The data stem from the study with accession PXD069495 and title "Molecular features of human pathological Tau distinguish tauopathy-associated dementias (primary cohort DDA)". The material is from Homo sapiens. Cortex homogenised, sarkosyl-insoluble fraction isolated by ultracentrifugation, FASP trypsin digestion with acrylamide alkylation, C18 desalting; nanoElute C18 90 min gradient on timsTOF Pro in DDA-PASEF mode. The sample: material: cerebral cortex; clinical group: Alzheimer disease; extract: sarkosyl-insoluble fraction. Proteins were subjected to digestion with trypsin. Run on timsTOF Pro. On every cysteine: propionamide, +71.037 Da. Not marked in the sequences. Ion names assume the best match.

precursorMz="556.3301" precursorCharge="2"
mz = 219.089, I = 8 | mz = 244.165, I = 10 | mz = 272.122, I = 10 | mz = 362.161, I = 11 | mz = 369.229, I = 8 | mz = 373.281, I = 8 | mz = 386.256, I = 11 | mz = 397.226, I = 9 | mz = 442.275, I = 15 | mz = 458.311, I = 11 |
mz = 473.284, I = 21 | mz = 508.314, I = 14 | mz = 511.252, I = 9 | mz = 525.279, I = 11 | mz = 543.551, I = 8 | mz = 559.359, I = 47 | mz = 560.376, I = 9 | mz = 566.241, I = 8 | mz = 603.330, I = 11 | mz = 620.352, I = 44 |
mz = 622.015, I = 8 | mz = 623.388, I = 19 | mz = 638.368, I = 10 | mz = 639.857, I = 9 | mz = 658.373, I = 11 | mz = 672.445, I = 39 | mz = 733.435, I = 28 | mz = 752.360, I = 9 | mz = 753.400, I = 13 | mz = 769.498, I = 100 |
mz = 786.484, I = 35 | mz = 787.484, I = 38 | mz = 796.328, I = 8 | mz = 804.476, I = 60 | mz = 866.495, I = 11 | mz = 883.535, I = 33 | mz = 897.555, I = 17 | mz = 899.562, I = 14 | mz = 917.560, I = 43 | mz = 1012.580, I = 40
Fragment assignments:
272.12: b3
373.28: y3
397.23: PLW internal
559.36: y4
623.39: PLWLL internal
672.45: y5
769.50: y6
897.56: y8
1012.58: y9
Assignment: VDGAPLWLLK
Chance of being right: 0.99
Other contenders: -
Mods: none | Matched intensity: 35% | Species: Homo sapiens | Specificity: one end was not made by the enzyme